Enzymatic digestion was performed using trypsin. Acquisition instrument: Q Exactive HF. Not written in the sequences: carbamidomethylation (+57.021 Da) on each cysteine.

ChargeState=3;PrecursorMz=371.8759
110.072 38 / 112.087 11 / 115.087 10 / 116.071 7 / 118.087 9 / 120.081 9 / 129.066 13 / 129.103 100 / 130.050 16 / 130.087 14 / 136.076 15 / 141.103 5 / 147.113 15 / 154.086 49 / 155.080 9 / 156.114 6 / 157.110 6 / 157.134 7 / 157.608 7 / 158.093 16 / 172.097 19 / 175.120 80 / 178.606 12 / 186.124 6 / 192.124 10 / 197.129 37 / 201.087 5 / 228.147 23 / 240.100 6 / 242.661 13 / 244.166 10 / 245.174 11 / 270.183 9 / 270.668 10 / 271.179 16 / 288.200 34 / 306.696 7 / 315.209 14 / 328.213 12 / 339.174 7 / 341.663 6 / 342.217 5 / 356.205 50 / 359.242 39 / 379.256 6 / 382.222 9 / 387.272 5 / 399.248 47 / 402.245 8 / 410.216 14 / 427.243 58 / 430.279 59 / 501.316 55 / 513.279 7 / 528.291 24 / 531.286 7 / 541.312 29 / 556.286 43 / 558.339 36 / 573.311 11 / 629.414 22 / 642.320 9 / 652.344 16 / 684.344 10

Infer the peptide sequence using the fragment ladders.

The precursor at m/z 371.8759 with charge 3+ has a neutral mass of 1112.606 Da.

Here is the y series, read from the C-terminus and starting from water plus a proton (19.018):
y1 175.120: +156.102 = R
y3 359.242: +184.122 = a gap that could be A + L/I
y4 430.279: +71.037 = A
y5 558.339: +128.060 = Q
Step from the final y ion to the whole peptide (MH+): 555.27 = a gap, left open

b series, read from the N-terminus, starting from a proton (1.007):
b2 228.147: +227.140 = a gap that could be A + R, or L/I + N, or Q + V
b3 356.205: +128.058 = Q
b4 427.243: +71.038 = A
b5 556.286: +129.043 = E
b6 684.344: +128.058 = Q

Together the steps give (227.140 Da)QAEQA(184.122 Da)R, with each open stretch written as its mass.

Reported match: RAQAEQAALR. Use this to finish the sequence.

- RA: calculated 227.138, observed 227.140
- AL: calculated 184.121, observed 184.122
The peptide's calculated mass is 1112.605 Da.

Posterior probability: 99%
Ion assignments:
m/z 175.12: y1
m/z 430.28: y4
m/z 427.24: b4
m/z 356.21: b3
m/z 399.25: a4
m/z 556.29: b5
m/z 359.24: y3
m/z 558.34: y5
m/z 541.31: y5-NH3
m/z 528.29: a5
m/z 228.15: b2
m/z 271.18: y2-NH3
m/z 158.09: y1-NH3
m/z 410.22: b4-NH3
m/z 178.61: b3^2
m/z 328.21: a3
m/z 112.09: immonium R-NH3
m/z 684.34: b6
m/z 157.11: y1-H2O
m/z 201.09: internal AE
m/z 342.22: y3-NH3